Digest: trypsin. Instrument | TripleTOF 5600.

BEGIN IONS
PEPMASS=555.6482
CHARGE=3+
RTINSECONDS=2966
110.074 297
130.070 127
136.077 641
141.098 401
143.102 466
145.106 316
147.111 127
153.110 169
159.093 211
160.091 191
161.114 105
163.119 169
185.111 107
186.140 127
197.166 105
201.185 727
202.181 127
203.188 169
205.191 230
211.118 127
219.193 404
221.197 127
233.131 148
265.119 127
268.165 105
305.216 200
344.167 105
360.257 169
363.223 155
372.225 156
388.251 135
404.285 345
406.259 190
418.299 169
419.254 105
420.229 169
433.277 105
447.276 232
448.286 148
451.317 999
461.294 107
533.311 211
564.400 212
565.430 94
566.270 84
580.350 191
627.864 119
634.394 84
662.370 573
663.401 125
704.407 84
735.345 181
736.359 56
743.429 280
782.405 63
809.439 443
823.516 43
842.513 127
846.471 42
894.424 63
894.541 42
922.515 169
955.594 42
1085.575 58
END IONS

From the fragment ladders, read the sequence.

The precursor sits at m/z 555.6482 with charge 3+, so the neutral mass is 1663.923 Da.

y-ion ladder, read starting at the C-terminus, from H2O plus a proton (19.018):
y1 451.317: +432.299 = K(+304.21)
y2 580.350: +129.033 = E
y3 743.429: +163.079 = Y
Going from the last y ion to the whole peptide (MH+): 921.50 = an open gap

The b series is read from the N-terminus and starts from a proton (1.007):
b1 404.285: +403.278 = V with the terminal +304.21
b3 662.370: +258.085 = maybe E + E
b4 809.439: +147.069 = F
b5 922.515: +113.076 = L/I
b6 1085.575: +163.060 = Y
From the final b ion to the whole peptide (MH+ minus water): 561.34 = possibly E + K(+304.21) (order not shown)

Reading, N- to C-terminus: (+304.21)-V(258.085 Da)FLYEK(+304.21) (unresolved stretches are given as masses). Any L could be I.

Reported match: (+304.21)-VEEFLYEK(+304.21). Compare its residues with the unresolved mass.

Gap 258.085 -> EE (258.085)
Whole peptide: calculated 1663.928 Da, measured 1663.923.

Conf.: very high
Peak identities:
ion	m/z
imm Y	136.077
tag ion	305.216
b1	404.285
y1	451.317
y2	580.350
b3	662.370
y3	743.429
b4	809.439
b5	922.515
b6	1085.575